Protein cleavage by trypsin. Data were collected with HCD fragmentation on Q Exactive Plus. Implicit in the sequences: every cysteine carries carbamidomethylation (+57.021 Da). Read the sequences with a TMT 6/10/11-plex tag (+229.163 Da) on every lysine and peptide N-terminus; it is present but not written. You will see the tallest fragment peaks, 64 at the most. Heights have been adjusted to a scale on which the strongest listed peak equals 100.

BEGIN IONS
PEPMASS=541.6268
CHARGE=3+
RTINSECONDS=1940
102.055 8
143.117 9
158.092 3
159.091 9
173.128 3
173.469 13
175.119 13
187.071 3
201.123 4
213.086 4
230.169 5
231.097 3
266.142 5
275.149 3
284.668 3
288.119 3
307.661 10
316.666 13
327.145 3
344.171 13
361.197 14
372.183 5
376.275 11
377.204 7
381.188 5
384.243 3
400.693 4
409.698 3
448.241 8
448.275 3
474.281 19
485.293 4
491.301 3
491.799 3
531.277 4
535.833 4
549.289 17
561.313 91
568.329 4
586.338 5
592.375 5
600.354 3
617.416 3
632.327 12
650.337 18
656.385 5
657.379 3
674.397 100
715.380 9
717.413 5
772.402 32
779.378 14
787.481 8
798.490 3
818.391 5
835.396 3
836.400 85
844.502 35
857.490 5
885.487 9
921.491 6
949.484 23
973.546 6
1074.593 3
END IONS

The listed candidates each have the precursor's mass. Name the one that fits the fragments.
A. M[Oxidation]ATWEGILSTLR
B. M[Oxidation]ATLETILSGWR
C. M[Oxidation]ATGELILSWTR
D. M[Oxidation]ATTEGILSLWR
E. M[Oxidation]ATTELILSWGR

M[Oxidation]ATTEGILSLWR, candidate D. The b and y ion matches total 5 for A, 6 for B, 5 for C, 16 for D and 9 for E.

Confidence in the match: 90%
Peak identities: imm. E = 102.055, y1-NH3 = 158.092, imm. W = 159.091, internal LS-CO = 173.128, y1 = 175.119, internal EG = 187.071, internal LS = 201.123, internal TE-H2O = 213.086, whole tag = 230.169, internal TE = 231.097, internal TEG = 288.119, y2-NH3 = 344.171, y2 = 361.197, b1 = 377.204, b2-CH4SO = 384.243, b2 = 448.241, y3 = 474.281, b3-CH4SO = 485.293, b3-H2O = 531.277, b3 = 549.289, y4 = 561.313, b4-CH4SO = 586.338, b4-H2O = 632.327, b4 = 650.337, y5-H2O = 656.385, y5 = 674.397, b5-CH4SO = 715.380, b6-CH4SO = 772.402, b5 = 779.378, y6 = 787.481, b6-H2O = 818.391, b6 = 836.400, y7 = 844.502, b7-CH4SO = 885.487, a7 = 921.491, b7 = 949.484, y8 = 973.546, y9 = 1074.593